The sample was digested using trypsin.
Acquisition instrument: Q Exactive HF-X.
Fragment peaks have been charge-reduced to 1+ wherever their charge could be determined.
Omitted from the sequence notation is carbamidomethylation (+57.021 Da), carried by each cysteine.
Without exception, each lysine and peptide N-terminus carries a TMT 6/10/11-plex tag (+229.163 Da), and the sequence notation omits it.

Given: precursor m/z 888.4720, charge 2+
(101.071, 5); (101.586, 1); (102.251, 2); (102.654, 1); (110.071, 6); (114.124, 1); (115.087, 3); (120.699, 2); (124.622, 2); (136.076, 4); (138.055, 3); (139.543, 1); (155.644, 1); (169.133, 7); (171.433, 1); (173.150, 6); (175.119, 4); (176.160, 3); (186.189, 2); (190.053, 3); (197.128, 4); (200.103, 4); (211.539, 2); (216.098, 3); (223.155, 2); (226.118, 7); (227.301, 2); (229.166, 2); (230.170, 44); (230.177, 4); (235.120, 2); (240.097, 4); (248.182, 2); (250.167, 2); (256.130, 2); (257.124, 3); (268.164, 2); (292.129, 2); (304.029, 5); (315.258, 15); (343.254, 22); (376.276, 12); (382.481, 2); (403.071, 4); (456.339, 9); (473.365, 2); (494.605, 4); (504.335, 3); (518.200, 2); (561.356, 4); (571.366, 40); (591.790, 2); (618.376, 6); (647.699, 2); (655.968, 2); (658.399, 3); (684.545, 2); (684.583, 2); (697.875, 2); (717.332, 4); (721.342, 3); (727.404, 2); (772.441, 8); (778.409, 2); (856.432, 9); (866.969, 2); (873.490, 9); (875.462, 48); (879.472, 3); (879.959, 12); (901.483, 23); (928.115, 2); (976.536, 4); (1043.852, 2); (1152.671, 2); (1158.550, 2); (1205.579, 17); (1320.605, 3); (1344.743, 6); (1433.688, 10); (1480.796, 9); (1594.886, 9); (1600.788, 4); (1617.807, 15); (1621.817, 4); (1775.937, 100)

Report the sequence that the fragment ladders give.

Precursor at m/z 888.4720 and 2+, hence neutral mass 1774.929 Da.

y ladder (C-terminus first), start = water + proton (19.018):
y1 376.276: +357.258 = K(+229.16)
y2 504.335: +128.059 = Q
y3 561.356: +57.021 = G
y4 618.376: +57.020 = G
y5 778.409: +160.033 = C(+57.02)
y6 875.462: +97.053 = P
y ion 1205.579: +330.117 = a gap (residues unknown)
y ion 1320.605: +115.026 = D
y ion 1433.688: +113.083 = L/I
Intact peptide (MH+) less the final y ion: 342.25 = L/I with the terminal +229.16

The b ions, taken from the N-terminus, build up from a proton (1.007):
b1 343.254: +342.247 = L/I with the terminal +229.16
b2 456.339: +113.085 = L/I
b3 571.366: +115.027 = D
b4 658.399: +87.033 = S
b5 772.441: +114.042 = N
b6 901.483: +129.042 = E

Assigned peptide ILDSNEPCGGQK, theoretical mass 1774.929 Da. The mass differences alone cannot distinguish L from I.

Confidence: 99%
Fragment ions: 1775.937 (parent), 875.462 (y6), 230.170 (whole tag), 571.366 (b3), 901.483 (b6), 343.254 (b1), 1205.579 (y9), 315.258 (a1), 376.276 (y1), 879.959 (parent-NH3 2+), 1433.688 (y11), 873.490 (a6), 456.339 (b2), 772.441 (b5), 618.376 (y4), 101.071 (imm. Q), 561.356 (y3), 1320.605 (y10), 504.335 (y2), 658.399 (b4), 879.472 (parent-H2O 2+), 778.409 (y5)